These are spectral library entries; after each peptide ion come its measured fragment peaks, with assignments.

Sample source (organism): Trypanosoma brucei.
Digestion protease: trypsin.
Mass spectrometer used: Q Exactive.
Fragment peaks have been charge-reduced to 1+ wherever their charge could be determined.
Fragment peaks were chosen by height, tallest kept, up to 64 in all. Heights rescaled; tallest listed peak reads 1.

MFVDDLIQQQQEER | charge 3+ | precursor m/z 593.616
BEGIN PEAKS
101.072   0.28 Imm-Q
102.056   0.08 Imm-E
104.053   0.20 Imm-M
110.072   0.18
120.081   0.70 Imm-F
129.103   0.44
130.066   0.09
130.086   0.15
136.076   0.31
141.102   0.19
147.113   0.23
157.134   0.17
159.092   0.12
169.097   0.19
171.077   0.32
171.149   0.20
173.129   0.11
175.119   0.32 y1
185.129   0.13
187.144   0.10
199.145   0.08
199.181   0.10
201.124   0.18
212.103   0.11
219.080   0.34
235.120   0.09
239.095   0.09
240.097   0.12
249.123   0.15
251.122   0.31 a2
276.167   0.23
277.119   0.16
279.117   0.16 b2
285.010   0.17
290.146   0.10
299.062   0.10
304.162   0.13 y2
330.130   0.09 internal VDD
344.147   0.11 internal DDL
355.070   0.60
433.205   0.10 y3
441.736   0.12
561.263   0.23 y4
598.391   0.09
608.235   0.12 b5
666.345   0.09
689.321   0.31 y5
721.324   0.18 b6
770.410   0.37
775.478   0.14
780.350   0.12
799.374   0.10 y6-H2O
800.357   0.08 y6-NH3
802.387   0.29
817.382   0.35 y6
832.465   0.12
841.446   0.27
927.430   0.14 y7-H2O
928.410   0.18 y7-NH3
938.500   1.00
945.439   0.34 y7
973.615   0.09
1014.508   0.12
1225.608   0.21
END PEAKS
Confidence in the match: 99%

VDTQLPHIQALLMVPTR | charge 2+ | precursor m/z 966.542
BEGIN PEAKS
101.072   0.03 Imm-Q
110.072   0.02 Imm-H
120.081   0.02
129.103   0.02
136.076   0.04
147.113   0.02
159.092   0.02
166.062   0.02
175.119   0.04 y1
199.181   0.02
207.127   0.02
215.103   0.05 b2
227.103   0.03
230.114   0.10 internal TQ
233.129   0.02
235.120   0.14 internal PH
242.151   0.02 internal QL
298.141   0.02 b3-H2O
315.169   0.03
316.150   0.02 b3
327.130   0.03 internal DTQ-H2O
333.179   0.03
343.199   0.01 internal TQL
345.141   0.04 internal DTQ
348.203   0.03 internal LPH
356.193   0.02 y3-NH3
373.220   0.13 y3
389.185   0.01
390.172   0.01
426.199   0.09 b4-H2O
444.210   0.08 b4
458.226   0.05 internal DTQL
472.288   0.05 y4
512.273   0.02
529.303   0.02 a5
539.281   0.03 b5-H2O
547.303   0.01 internal PHIQA
557.296   0.06 b5
603.333   0.05 y5
657.361   0.02
660.385   0.02 internal PHIQAL
716.415   0.06 y6
744.945   0.03 y13++
791.408   0.04 b7
819.365   0.03
829.503   0.04 y7
900.536   0.08 y8
904.498   0.05 b8
982.438   0.01
1003.575   0.03
1028.594   0.25 y9
1085.603   0.06
1095.517   0.01
1141.678   0.16 y10
1210.541   0.02
1216.668   0.01 b11
1278.742   0.14 y11
1329.754   0.01 b12
1375.791   1.00 y12
1460.792   0.02 b13
1488.868   0.03 y13
1717.987   0.10 y15
1915.055   0.03
1932.078   0.30 precursor
END PEAKS
Confidence in the match: 99%

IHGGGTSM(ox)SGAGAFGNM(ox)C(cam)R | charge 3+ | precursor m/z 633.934
BEGIN PEAKS
110.072   0.30 Imm-H
120.081   0.76 Imm-F
129.066   0.06 internal GA
129.103   0.12
133.043   0.10 Imm-C(cam)
136.076   0.07
147.113   0.07
166.061   0.11
175.072   0.06
175.119   0.20 y1
191.118   0.06
203.067   0.09
207.113   0.06
209.140   0.25
234.124   0.06
237.135   0.20
251.150   0.29 b2
270.146   0.08
274.123   0.06
298.140   0.20
335.149   0.08 y2
391.194   0.06
410.190   0.07
422.685   0.07 b9++
462.234   0.10
477.186   0.12
523.263   0.09 b6
532.232   0.07 y4-CH4SO
532.728   0.07
565.102   0.06
589.251   0.48 y5-CH4SO
591.270   0.14
592.284   0.20 b7-H2O
596.227   0.18 y4
608.057   0.08
610.294   0.12 b7
653.249   0.90 y5
706.301   0.18
736.320   0.59 y6-CH4SO
739.319   0.27 b8-H2O
757.326   0.12 b8
793.334   0.64
800.317   1.00 y6
807.356   0.12 y7-CH4SO
808.340   0.12
826.352   0.20 b9-H2O
844.348   0.07
864.378   0.52 y8-CH4SO
865.366   0.15
871.351   0.15 y7
883.374   0.44 b10-H2O
901.378   0.12
901.387   0.07 b10
928.375   0.57 y8
932.445   0.07
935.414   0.13 y9-CH4SO
953.363   0.62
999.410   0.06 y9
1011.429   0.14 b12-H2O
1029.441   0.18 b12
1030.449   0.60
1066.441   0.08
1100.485   0.13 b13
1266.581   0.48
END PEAKS
Confidence in the match: 99%

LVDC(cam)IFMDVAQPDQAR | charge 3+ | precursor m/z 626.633
BEGIN PEAKS
101.071   0.14 Imm-Q
102.056   0.05
104.053   0.06 Imm-M
110.072   0.08
120.081   0.33 Imm-F
129.103   0.24
130.066   0.03
130.086   0.09
131.082   0.11
136.076   0.36
143.118   0.06
145.062   0.03
147.114   0.12
157.134   0.05
159.076   0.07
159.092   0.12
169.133   0.06
173.129   0.08
175.119   0.18 y1
185.165   0.10 a2
186.124   0.04
199.181   0.17
200.103   0.07 internal AQ
201.123   0.06
203.118   0.03
207.113   0.05
213.160   0.07 b2
227.103   0.03
227.175   0.08
233.131   0.10
247.075   0.03 internal MD
260.086   0.04
261.156   0.03
278.114   0.10
283.142   0.11
298.140   0.05
333.193   0.06
374.214   0.20 y3
397.207   0.06
404.229   0.09
488.216   0.03 b4
553.790   0.03
586.295   1.00 y5
601.300   0.08 b5
604.339   0.07
605.625   0.04
631.342   0.03
674.365   0.03
697.330   0.08 y6-NH3
713.395   0.06
714.352   0.16 y6
740.317   0.03
748.370   0.06 b6
785.395   0.17 y7
790.420   0.07
833.368   0.03 y14++
847.446   0.20
858.403   0.04
861.456   0.07
910.452   0.06
940.479   0.06
975.570   0.04
994.428   0.07 b8
1327.641   0.03
END PEAKS
Confidence in the match: 99%